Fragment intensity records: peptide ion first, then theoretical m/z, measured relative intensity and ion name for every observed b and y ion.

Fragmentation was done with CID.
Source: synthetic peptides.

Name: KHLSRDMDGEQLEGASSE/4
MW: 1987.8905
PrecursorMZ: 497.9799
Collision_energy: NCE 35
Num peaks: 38
148.060 10 y1+
156.097 1 b4+++
208.131 1 b5+++
235.092 9 y2+
266.161 1 b2+
290.153 3 b7+++
322.124 4 y3+
328.496 3 b8+++
347.503 1 b9+++
369.206 2 b6++
379.245 1 b3+
390.517 3 b10+++
393.162 2 y4+
433.203 64 b11+++
450.183 35 y5+
466.277 21 b4+
492.240 5 b8++
513.912 61 b13+++
520.751 2 b9++
532.919 14 b14+++
556.598 28 b15+++
579.226 41 y6+
585.609 75 b16+++
614.620 54 b17+++
649.301 100 b11++
692.310 10 y7+
705.843 36 b12++
737.405 14 b6+
762.318 8 y14++
770.365 6 b13++
798.875 7 b14++
820.368 1 y8+
834.394 10 b15++
862.376 1 y16++
877.910 1 b16++
921.426 1 b17++
983.473 1 b8+
1169.537 1 b10+

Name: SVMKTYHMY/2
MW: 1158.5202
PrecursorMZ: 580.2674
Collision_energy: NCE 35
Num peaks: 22
182.081 4 y1+
187.108 10 b2+
274.149 1 b5++
307.126 1 y4++
313.122 28 y2+
318.148 4 b3+
421.697 3 y6++
424.210 100 b7++
446.243 5 b4+
450.181 15 y3+
487.217 65 y7++
489.730 54 b8++
536.751 6 y8++
547.291 7 b5+
613.244 8 y4+
710.354 8 b6+
714.292 35 y5+
842.387 28 y6+
847.413 82 b7+
973.427 42 y7+
978.454 3 b8+
1072.495 1 y8+

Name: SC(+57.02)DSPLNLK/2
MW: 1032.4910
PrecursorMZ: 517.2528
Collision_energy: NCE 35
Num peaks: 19
147.113 1 y1+
244.166 1 y4++
248.070 28 b2+
260.197 7 y2+
336.208 1 y6++
363.097 13 b3+
374.240 6 y3+
393.721 1 y7++
450.129 14 b4+
473.737 10 y8++
487.324 3 y4+
547.182 1 b5+
584.377 25 y5+
660.266 4 b6+
671.409 26 y6+
774.309 5 b7+
786.436 100 y7+
887.393 7 b8+
946.466 1 y8+

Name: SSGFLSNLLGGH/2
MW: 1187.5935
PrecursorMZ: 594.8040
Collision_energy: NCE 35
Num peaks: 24
175.071 1 b2+
213.098 4 y2+
232.093 5 b3+
270.120 38 y3+
349.185 1 y7++
379.161 18 b4+
383.204 26 y4+
405.727 3 y8++
479.261 5 y9++
492.245 30 b5+
496.288 11 y5+
507.772 12 y10++
551.288 12 y11++
579.277 7 b6+
610.331 25 y6+
693.320 3 b7+
697.363 100 y7+
806.404 9 b8+
810.447 79 y8+
919.488 24 b9+
957.515 10 y9+
976.510 3 b10+
1014.537 15 y10+
1033.531 1 b11+

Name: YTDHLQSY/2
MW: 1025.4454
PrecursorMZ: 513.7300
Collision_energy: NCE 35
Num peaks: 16
182.081 31 y1+
259.106 1 b4++
265.118 5 b2+
269.113 69 y2+
324.161 1 y5++
380.145 4 b3+
397.172 5 y3+
423.193 10 b7++
432.198 1 y7++
517.204 1 b4+
630.288 11 b5+
647.315 2 y5+
758.347 100 b6+
762.342 9 y6+
845.379 42 b7+
863.389 5 y7+

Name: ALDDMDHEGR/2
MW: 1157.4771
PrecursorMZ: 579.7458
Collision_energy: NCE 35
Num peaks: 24
175.119 1 y1+
185.128 7 b2+
232.140 18 y2+
300.155 6 b3+
307.138 1 y5++
361.183 17 y3+
372.658 11 y6++
415.182 12 b4+
430.172 39 y7++
464.179 1 b8++
487.685 100 y8++
492.690 1 b9++
498.242 42 y4+
544.227 37 y9++
546.223 6 b5+
613.269 40 y5+
661.250 8 b6+
744.309 35 y6+
798.309 14 b7+
859.336 25 y7+
927.351 21 b8+
974.363 61 y8+
984.373 4 b9+
1087.447 1 y9+

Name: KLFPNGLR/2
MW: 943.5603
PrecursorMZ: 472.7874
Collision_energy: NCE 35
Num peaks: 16
175.119 4 y1+
230.137 1 y4++
242.186 10 b2+
278.664 2 y5++
288.203 1 y2+
345.224 1 y3+
352.198 8 y6++
389.255 15 b3+
459.267 3 y4+
486.307 1 b4+
556.320 85 y5+
600.350 1 b5+
657.372 1 b6+
703.389 100 y6+
770.456 4 b7+
816.473 70 y7+

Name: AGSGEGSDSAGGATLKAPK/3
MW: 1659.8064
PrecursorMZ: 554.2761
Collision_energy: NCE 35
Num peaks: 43
216.098 6 b3+
222.152 1 y4++
244.166 2 y2+
273.119 2 b4+
278.694 1 y5++
315.203 6 y3+
329.218 2 y6++
364.737 1 y7++
393.248 1 y8++
402.162 11 b5+
421.758 4 y9++
443.298 2 y4+
457.277 5 y10++
459.183 2 b6+
500.793 10 y11++
546.215 1 b7+
556.382 1 y5+
558.306 3 y12++
601.822 15 y13++
630.333 100 y14++
657.429 3 y6+
661.242 1 b8+
673.813 1 b16++
694.854 40 y15++
709.331 2 b17++
723.365 62 y16++
728.466 3 y7+
748.274 1 b9+
757.858 9 b18++
766.881 70 y17++
785.488 1 y8+
795.392 24 y18++
819.312 1 b10+
842.509 2 y9+
876.333 1 b11+
913.547 1 y10+
933.354 1 b12+
1000.579 1 y11+
1004.392 1 b13+
1105.439 1 b14+
1202.638 1 y13+
1218.523 1 b15+
1346.618 1 b16+